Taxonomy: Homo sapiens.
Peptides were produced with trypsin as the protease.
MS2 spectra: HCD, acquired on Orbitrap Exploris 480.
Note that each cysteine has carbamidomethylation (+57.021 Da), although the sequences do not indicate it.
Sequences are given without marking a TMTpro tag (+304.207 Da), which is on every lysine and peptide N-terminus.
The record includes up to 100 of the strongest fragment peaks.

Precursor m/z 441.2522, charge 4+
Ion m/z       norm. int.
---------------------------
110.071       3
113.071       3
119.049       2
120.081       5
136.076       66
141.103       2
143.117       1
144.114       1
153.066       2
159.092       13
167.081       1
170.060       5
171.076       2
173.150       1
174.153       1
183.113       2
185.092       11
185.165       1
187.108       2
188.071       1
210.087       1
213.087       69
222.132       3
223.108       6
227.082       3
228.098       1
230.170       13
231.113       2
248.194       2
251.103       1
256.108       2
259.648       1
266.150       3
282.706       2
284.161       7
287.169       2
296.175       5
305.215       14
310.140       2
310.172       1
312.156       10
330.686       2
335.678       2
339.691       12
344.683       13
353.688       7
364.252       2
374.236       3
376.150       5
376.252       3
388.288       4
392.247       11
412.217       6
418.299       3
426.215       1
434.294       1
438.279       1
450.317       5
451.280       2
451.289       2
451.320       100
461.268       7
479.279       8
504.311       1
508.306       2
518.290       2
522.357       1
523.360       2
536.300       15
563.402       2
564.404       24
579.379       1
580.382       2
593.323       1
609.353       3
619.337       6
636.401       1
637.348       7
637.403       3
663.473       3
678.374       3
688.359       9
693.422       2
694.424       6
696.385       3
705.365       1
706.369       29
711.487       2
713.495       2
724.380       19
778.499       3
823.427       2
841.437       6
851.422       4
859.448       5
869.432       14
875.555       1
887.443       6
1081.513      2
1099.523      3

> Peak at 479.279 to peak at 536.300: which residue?
They sit 57.021 apart, and that matches glycine (G) (residue mass 57.021).

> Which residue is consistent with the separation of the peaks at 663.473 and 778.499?
The observed gap, 115.026, agrees with the residue mass of aspartate (D), 115.027.

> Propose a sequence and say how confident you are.
1) SSGTSYPDVLK (confident, 99%)

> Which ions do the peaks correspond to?
136.076: imm(Y)
185.092: PD-CO internal
213.087: PD internal
223.108: SY-CO internal
251.103: SY internal
282.706: y2^2
305.215: intact tag
312.156: PDV internal
364.252: a1
376.150: YPD internal
392.247: b1
434.294: y1-NH3
438.279: y5^2
451.280: a2
451.320: y1
461.268: b2-H2O
479.279: b2
508.306: a3
518.290: b3-H2O
536.300: b3
564.404: y2
609.353: a4
619.337: b4-H2O
637.348: b4
663.473: y3
696.385: a5
706.369: b5-H2O
724.380: b5
778.499: y4
859.448: a6
869.432: b6-H2O
875.555: y5
887.443: b6
1081.513: b8-H2O
1099.523: b8

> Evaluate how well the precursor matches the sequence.
The m/z should be 441.2524 in theory, so the error is -0.5 ppm.